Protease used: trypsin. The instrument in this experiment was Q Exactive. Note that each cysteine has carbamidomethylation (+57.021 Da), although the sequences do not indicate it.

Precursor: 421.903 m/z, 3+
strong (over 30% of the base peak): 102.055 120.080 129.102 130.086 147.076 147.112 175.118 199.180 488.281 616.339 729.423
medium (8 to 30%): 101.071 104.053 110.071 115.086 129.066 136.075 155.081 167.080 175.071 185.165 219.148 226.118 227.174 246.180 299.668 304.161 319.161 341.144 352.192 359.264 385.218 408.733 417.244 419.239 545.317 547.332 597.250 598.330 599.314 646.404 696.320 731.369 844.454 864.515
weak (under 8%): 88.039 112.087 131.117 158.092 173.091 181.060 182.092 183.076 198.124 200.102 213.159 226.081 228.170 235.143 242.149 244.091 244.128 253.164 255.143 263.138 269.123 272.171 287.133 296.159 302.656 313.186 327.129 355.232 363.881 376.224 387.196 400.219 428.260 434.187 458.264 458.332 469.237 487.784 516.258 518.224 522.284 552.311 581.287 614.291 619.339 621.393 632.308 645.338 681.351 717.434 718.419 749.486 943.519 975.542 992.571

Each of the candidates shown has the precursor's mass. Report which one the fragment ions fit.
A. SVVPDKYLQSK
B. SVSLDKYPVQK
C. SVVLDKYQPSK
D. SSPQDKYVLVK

Pick D, SSPQDKYVLVK. For the b and y ions, the match counts are 1 for A, 1 for B, 1 for C and 10 for D.

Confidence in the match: 99%
Annotation:
- 488.281: y_8-NH3²⁺
- 147.076: a_2
- 129.102: y_1-H2O
- 147.112: y_1
- 130.086: y_1-NH3
- 136.075: imm Y
- 175.071: b_2
- 101.071: imm Q
- 545.317: y_9²⁺
- 246.180: y_2
- 359.264: y_3
- 864.515: y_7
- 731.369: int. PQDKYV
- 341.144: int. PQD
- 458.332: y_4
- 487.784: y_8-H2O²⁺
- 469.237: int. PQDK
- 992.571: y_8
- 363.881: y_9³⁺
- 621.393: y_5
- 376.224: int. YVL
- 749.486: y_6
- 88.039: imm D
- 228.170: y_2-H2O
- 975.542: y_8-NH3
- 244.128: a_3